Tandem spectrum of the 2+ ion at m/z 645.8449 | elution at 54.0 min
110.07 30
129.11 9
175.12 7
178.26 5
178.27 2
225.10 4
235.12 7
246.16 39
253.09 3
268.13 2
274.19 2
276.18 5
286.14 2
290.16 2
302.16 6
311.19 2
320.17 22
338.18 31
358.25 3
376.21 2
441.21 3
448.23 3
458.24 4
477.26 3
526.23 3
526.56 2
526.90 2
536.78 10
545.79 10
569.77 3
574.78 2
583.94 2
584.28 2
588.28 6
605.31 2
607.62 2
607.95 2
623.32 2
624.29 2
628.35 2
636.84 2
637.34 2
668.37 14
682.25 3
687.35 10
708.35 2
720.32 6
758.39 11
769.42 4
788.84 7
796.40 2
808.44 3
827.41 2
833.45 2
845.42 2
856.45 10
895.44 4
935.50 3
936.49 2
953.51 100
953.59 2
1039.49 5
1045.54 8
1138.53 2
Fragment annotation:
imm. H: 110.07
y1: 175.12
int SH: 225.10
int HP: 235.12
y2: 246.16
int PST-H2O: 268.13
int PST: 286.14
b3-H2O: 320.17
b3: 338.18
y7-H2O++: 376.21
y4-NH3: 441.21
y4: 458.24
y9++: 477.26
y10-H2O++: 536.78
y10++: 545.79
b6-H2O: 605.31
b6: 623.32
prec-H2O++: 636.84
prec-H2O++ 13C: 637.34
y6: 668.37
y7: 769.42
b8: 833.45
y8: 856.45
y9-H2O: 935.50
y9-NH3: 936.49
y9: 953.51
b10: 1045.54
Peptide candidates:
1) LSHPSTPIPDAR (confident)
Chemical formula: C56H91N17O18
Calculated monoisotopic mass: 1289.6728 Da
Precursor mass error: +1.9 ppm
Share of listed intensity explained: 71%
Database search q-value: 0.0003
Neutral mass: 1289.675 Da
Residues the ladder does not order: L1-S2, P7-I8, P9-D10

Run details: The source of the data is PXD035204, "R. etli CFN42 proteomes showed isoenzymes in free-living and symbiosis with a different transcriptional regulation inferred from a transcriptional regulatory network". Organism(s): Rhizobium etli CFN 42. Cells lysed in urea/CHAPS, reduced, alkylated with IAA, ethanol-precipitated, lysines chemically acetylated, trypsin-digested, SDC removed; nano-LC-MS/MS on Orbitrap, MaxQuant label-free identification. Sample conditions: strain: CFN42; material: free-living cells; setting: free-living culture; time: 6 h growth; medium: minimal medium with ammonium chloride and succinate. Digestion was done with trypsin. Acquisition details: instrument LTQ, fragmentation HCD.